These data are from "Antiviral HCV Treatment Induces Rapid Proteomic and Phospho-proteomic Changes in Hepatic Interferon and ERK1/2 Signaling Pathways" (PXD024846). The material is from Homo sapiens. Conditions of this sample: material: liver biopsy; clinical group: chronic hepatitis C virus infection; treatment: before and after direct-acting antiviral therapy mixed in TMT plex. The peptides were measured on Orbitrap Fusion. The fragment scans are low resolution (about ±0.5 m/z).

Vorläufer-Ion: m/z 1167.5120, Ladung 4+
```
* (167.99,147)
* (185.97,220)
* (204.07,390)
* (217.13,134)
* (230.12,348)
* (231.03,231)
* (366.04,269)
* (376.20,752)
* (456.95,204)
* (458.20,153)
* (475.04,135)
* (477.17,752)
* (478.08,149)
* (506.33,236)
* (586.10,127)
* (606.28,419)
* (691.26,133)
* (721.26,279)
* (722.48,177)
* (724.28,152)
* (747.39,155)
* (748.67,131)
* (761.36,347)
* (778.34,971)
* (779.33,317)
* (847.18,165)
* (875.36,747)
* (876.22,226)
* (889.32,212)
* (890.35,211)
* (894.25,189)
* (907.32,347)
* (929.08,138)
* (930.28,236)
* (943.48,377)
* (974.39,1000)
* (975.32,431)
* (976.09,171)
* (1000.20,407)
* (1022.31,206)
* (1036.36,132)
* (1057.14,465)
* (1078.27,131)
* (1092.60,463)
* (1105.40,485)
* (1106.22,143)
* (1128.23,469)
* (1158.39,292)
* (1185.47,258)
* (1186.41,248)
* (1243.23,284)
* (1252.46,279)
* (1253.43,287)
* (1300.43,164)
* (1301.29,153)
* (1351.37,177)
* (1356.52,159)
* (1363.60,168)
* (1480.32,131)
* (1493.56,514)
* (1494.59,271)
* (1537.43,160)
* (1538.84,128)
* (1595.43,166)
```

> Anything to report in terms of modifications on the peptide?
Yes, it bears a TMT 6/10/11-plex tag on the N-terminus, phosphorylation on S31 and a TMT 6/10/11-plex tag on K38.

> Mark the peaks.
y(1) +K[TMT6plex] = 376.20, y(2) +T = 477.17, y(3) +E = 606.28, y(4) +D = 721.26, y(5) +G = 778.34, y(6) +E = 907.32, y(7) +E = 1036.36, b(2) +[TMT6plex]-VE = 458.20, b(5) +SSE = 761.36, b(6) +N = 875.36, b(7) +V = 974.39, b(9) +PS = 1158.39, b(12) +PTH = 1493.56, b(12)++ = 747.39, b(16)++ = 943.48, b(17)++ +I = 1000.20, b(18)++ +N = 1057.14, b(19)++ +A = 1092.60, b(20)++ +A = 1128.23, b(22)++ +DD = 1243.23, b(23)++ +D = 1300.43, b(26)++ +EDD = 1480.32, b(27)++ +D = 1537.43, b(28)++ +D = 1595.43, y(6)-H2O = 889.32, y(8)-H3PO4 = 1105.40, y(9)-H3PO4 = 1252.46, b(21)++ or y(8)-H2O = 1185.47, y(26)-H3PO4++ or y(25)++ = 1538.84, y(2) 13C = 478.08, y(5) 13C = 779.33, b(6) 13C = 876.22, b(7) 13C = 975.32, y(8)-H3PO4 13C = 1106.22, b(12) 13C = 1494.59

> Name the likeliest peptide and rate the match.
[TMT6plex]-VESSENVPSPTHPPVVINAADDDEDDDDQFS[Phospho]EEGDETK[TMT6plex] [99%]

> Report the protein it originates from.
Zinc finger CCCH domain-containing protein 11A (ZC3H11A, O75152), residues 141 to 178.